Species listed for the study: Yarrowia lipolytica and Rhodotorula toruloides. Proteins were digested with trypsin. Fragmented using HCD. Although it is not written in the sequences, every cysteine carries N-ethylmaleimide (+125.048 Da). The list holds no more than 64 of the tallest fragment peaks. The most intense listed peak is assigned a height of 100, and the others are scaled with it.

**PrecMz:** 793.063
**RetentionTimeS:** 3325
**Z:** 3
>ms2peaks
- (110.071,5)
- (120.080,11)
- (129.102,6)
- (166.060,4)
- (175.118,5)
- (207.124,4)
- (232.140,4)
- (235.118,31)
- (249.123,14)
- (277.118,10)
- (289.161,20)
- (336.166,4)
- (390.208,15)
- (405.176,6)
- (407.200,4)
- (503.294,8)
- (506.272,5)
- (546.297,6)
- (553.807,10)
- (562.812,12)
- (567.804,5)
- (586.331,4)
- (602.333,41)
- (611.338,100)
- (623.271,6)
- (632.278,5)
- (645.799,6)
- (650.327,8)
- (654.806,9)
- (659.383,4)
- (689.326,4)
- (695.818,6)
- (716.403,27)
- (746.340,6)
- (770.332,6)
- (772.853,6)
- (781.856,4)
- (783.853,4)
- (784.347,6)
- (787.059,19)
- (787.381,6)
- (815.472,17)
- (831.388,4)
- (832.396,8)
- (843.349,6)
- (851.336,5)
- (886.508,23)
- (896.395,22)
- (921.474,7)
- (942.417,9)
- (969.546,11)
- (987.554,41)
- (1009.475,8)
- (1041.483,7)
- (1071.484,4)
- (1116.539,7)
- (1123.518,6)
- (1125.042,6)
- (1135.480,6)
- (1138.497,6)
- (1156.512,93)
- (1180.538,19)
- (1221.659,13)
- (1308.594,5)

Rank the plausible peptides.
* KDEYGSYVVDPHTAVGLSVANR 99%

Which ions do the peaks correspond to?
611.34 y12^2
1156.51 b10
602.33 y12-H2O^2
987.55 y10
235.12 int PH
716.40 y7
886.51 y9
289.16 y2
787.06 p-H2O^3
815.47 y8
1221.66 y12
562.81 y11^2
969.55 y10-H2O
553.81 y11-H2O^2
942.42 b8
1116.54 y21-NH3^2
921.47 y18^2
1041.48 b9
843.35 b7
695.82 b12^2
746.34 b13^2
546.30 y5
1138.50 b10-H2O
787.38 p-NH3^3
772.85 b14-H2O^2
1125.04 y21^2
110.07 immonium H
506.27 int PHTAV
175.12 y1
781.86 b14^2
407.20 int PHTA
336.17 int PHT
659.38 y6
207.12 int PH-CO
831.39 b15^2

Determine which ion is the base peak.
The peak at m/z 611.338 is y12^2: the last 12 residues (PHTAVGLSVANR), charge 2+.